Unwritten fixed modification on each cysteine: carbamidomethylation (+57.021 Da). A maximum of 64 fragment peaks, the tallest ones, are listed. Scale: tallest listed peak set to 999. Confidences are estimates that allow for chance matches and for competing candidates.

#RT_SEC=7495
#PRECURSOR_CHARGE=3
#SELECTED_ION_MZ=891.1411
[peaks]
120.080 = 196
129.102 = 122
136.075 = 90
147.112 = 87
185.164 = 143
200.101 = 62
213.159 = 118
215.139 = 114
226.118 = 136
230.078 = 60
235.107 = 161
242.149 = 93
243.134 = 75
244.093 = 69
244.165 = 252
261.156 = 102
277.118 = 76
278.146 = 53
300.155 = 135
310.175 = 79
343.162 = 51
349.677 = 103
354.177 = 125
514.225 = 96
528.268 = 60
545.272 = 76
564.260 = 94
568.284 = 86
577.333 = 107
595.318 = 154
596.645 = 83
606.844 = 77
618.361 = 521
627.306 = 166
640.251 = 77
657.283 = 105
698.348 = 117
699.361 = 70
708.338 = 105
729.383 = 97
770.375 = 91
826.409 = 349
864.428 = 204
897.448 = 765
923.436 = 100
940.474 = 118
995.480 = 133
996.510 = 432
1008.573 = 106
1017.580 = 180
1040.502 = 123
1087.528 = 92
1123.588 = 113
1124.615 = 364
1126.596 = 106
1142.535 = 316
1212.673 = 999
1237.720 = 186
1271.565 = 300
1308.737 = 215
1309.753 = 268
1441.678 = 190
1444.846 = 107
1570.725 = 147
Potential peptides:
#1 LEDNANIAVFSATIPQQLQPFLNK: 90%
Modifications: none | Elemental formula: C121H191N31O37 | Theoretical neutral mass: 2670.4017 Da | Precursor mass error: -0.1 ppm | Share of listed intensity explained: 30% | Bonds covered: 8 of 23 | Order not shown by the fragments: L1-E2, D3-N6, A8-V9, F10-I14, P15-Q19, P20-L22
Fragment matches: 120.080 immonium F | 129.102 y(1)-18 | 147.112 y(1) | 215.139 a(2) | 243.134 b(2) | 261.156 y(2) | 354.177 internal-PQQ | 595.318 internal-PQQLQ | 606.844 y(10)^2 | 618.361 y(5) | 640.251 b(6)-17 | 657.283 b(6) | 770.375 b(7) | 940.474 b(9) | 1212.673 y(10) | 1308.737 y(11)-17
Probably mixed in: VLEGLEFMGVYWDPK, 2+, precursor 891.94. Ions: 213.159 b(2) | 244.165 y(2) | 545.272 y(4) | 708.338 y(5) | 864.428 y(7) | 1142.535 y(9) | 1441.678 y(12) | 1570.725 y(13)

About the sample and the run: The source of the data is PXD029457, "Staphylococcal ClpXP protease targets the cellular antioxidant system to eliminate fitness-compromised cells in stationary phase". The biological material was derived from Staphylococcus aureus. Digestion enzyme: trypsin. Acquisition was done on Orbitrap Fusion Lumos.